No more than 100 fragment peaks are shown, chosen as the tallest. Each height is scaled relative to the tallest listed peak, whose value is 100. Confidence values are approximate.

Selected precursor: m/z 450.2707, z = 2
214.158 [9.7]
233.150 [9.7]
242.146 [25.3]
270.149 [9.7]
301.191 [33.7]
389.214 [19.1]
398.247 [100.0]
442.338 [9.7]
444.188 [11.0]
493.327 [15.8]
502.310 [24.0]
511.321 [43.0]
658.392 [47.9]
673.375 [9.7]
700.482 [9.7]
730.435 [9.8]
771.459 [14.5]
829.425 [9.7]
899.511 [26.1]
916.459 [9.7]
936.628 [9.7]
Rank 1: GALFLPPGK
Conf.: 99%
Alternative assignments: none
PTMs: none | Chemical formula: C44H70N10O10 | Theoretical neutral mass: 898.5276 Da | Precursor mass error: -0.9 ppm | Intensity explained: 66% | Cleavages seen: 4 of 8 | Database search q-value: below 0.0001 | Neutral mass: 898.527 Da
Ion assignments: a(3) = 214.158, b(3) = 242.146, y(3) = 301.191, b(4) = 389.214, y(4) = 398.247, b(5) = 502.310, y(5) = 511.321, y(6) = 658.392

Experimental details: The sample under study is from Mus musculus. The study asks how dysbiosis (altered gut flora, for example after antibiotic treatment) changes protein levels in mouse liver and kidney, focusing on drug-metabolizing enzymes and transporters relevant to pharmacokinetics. Proteins were cut into peptides with trypsin. Measurements were performed with TripleTOF 5600 as the instrument.